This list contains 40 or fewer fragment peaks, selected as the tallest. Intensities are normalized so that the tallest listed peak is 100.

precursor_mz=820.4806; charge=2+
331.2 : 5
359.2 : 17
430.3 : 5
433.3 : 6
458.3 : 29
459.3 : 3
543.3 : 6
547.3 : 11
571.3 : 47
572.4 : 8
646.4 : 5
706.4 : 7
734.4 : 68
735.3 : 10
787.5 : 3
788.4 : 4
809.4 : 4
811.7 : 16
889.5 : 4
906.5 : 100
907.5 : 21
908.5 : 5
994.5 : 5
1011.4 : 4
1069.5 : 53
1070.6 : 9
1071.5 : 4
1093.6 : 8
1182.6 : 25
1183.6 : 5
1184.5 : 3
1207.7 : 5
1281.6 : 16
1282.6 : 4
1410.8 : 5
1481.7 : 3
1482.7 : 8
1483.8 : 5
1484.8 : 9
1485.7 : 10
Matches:
1) (tmt)-EVIYPYVNGK(tmt)	0.99
Mods: a TMT 6/10/11-plex tag on the N-terminus and a TMT 6/10/11-plex tag on K10 | Mass error: +4.8 ppm | Backbone bonds with an ion: 8 of 9 | Source protein: Metalloreductase STEAP4 (Steap4, Q923B6) | Protein positions: 222-231 | Protein's organism: Mus musculus | Residues the ladder does not order: G9-K10
Matched peaks:
331.2 : 5 <a1>
359.2 : 17 <b1>
430.3 : 5 <a2>
433.3 : 6 <y2>
458.3 : 29 <b2>
459.3 : 3 <b2 isotope>
543.3 : 6 <a3>
547.3 : 11 <y3>
571.3 : 47 <b3>
572.4 : 8 <b3 isotope>
646.4 : 5 <y4>
706.4 : 7 <a4>
734.4 : 68 <b4>
735.3 : 10 <b4 isotope>
787.5 : 3 <unassigned>
788.4 : 4 <unassigned>
809.4 : 4 <y5>
811.7 : 16 <p-18^2>
889.5 : 4 <y6-17>
906.5 : 100 <y6>
907.5 : 21 <y6 isotope>
908.5 : 5 <unassigned>
994.5 : 5 <b6>
1011.4 : 4 <unassigned>
1069.5 : 53 <y7>
1070.6 : 9 <y7 isotope>
1071.5 : 4 <unassigned>
1093.6 : 8 <b7>
1182.6 : 25 <y8>
1183.6 : 5 <y8 isotope>
1184.5 : 3 <unassigned>
1207.7 : 5 <b8>
1281.6 : 16 <y9>
1282.6 : 4 <y9 isotope>
1410.8 : 5 <unassigned>
1481.7 : 3 <unassigned>
1482.7 : 8 <unassigned>
1483.8 : 5 <unassigned>
1484.8 : 9 <unassigned>
1485.7 : 10 <unassigned>

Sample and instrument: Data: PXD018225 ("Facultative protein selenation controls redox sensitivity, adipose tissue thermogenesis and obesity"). The sample was prepared from Mus musculus. Cleavage enzyme: trypsin. Acquisition: CID on LTQ Orbitrap Velos. Low-resolution MS/MS; allow 0.5 m/z on fragment masses.